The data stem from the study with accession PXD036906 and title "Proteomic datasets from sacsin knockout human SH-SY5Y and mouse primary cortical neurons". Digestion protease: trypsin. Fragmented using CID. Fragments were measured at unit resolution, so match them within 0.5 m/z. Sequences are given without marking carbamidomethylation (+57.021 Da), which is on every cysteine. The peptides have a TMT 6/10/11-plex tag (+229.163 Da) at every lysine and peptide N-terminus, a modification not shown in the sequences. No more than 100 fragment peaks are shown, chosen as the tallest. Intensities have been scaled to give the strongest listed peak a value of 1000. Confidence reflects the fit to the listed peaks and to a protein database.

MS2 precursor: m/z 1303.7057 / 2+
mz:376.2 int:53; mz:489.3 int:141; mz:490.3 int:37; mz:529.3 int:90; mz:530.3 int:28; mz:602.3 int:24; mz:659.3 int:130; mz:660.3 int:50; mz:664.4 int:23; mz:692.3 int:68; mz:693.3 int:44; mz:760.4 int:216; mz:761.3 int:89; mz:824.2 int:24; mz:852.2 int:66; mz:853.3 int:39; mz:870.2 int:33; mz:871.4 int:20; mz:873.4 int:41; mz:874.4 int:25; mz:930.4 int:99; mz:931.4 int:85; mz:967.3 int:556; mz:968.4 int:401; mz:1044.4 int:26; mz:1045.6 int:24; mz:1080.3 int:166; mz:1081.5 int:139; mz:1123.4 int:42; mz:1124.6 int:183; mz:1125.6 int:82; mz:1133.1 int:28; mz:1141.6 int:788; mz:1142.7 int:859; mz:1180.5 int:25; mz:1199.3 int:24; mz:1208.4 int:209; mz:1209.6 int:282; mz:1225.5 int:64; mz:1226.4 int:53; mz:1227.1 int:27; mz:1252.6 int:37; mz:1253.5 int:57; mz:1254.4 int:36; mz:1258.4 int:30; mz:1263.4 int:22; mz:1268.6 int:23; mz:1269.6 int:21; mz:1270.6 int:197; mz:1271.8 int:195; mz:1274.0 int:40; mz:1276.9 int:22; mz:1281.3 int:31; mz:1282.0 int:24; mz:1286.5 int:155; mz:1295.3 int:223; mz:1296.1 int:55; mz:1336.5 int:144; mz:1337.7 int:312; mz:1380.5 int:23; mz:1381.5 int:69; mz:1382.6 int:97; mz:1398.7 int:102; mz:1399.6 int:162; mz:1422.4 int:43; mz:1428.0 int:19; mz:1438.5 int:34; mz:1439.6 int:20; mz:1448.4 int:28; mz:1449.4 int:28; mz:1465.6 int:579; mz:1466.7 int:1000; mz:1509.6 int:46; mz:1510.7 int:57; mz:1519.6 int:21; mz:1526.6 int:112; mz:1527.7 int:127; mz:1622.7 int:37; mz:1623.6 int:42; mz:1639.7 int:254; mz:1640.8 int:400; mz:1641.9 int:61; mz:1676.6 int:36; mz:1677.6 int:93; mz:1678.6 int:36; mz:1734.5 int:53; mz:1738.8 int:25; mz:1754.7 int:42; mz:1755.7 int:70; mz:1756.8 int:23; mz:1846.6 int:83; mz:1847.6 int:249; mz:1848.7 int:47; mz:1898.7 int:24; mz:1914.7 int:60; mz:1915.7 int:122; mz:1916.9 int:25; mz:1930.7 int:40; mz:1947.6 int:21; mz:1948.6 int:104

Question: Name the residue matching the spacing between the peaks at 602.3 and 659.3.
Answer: Gap 57.0: glycine (G), residue mass 57.0.

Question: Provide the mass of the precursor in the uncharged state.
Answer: Using (m/z − 1.00728) × 2, the mass is 2605.397 Da.

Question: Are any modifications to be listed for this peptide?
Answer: No modification to report.

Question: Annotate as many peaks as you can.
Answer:
m/z 376.2: y1
m/z 489.3: y2
m/z 602.3: y3
m/z 659.3: y4
m/z 760.4: y5
m/z 873.4: y6
m/z 930.4: y7
m/z 1044.4: y8
m/z 1141.6: y9
m/z 1270.6: y10
m/z 1398.7: y11
m/z 1526.6: y12
m/z 1639.7: y13
m/z 1754.7: y14
m/z 529.3: b2
m/z 692.3: b3
m/z 852.2: b4
m/z 967.3: b5
m/z 1080.3: b6
m/z 1208.4: b7
m/z 1336.5: b8
m/z 1465.6: b9
m/z 1676.6: b11
m/z 1846.6: b13
m/z 1124.6: y9-NH3
m/z 1252.6: y10-H2O
m/z 1253.5: y10-NH3
m/z 1381.5: y11-NH3
m/z 1509.6: y12-NH3
m/z 1622.7: y13-NH3
m/z 1930.7: b14-NH3
m/z 664.4: a3
m/z 824.2: a4
m/z 1180.5: a7
m/z 490.3: y2 13C
m/z 530.3: b2 13C
m/z 660.3: y4 13C
m/z 761.3: y5 13C
m/z 853.3: b4 13C
m/z 874.4: y6 13C
m/z 968.4: b5 13C
m/z 1081.5: b6 13C
m/z 1125.6: y9-NH3 13C
m/z 1254.4: y10-NH3 13C
m/z 1527.7: y12 13C
m/z 1623.6: y13-NH3 13C

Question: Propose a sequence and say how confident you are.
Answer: LWYCDLQQEPNGITGILK
Probability: 99%

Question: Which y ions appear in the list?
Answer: y1, y2, y3, y4, y5, y6, y7, y8, y9, y10, y11, y12, y13 and y14.

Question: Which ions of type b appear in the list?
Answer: b2, b3, b4, b5, b6, b7, b8, b9, b11 and b13.

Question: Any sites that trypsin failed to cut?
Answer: No missed cleavages.

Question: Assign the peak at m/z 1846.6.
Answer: The ion b13 gives the peak at m/z 1846.6; it corresponds to the first 13 residues (LWYCDLQQEPNGI), charge 1+.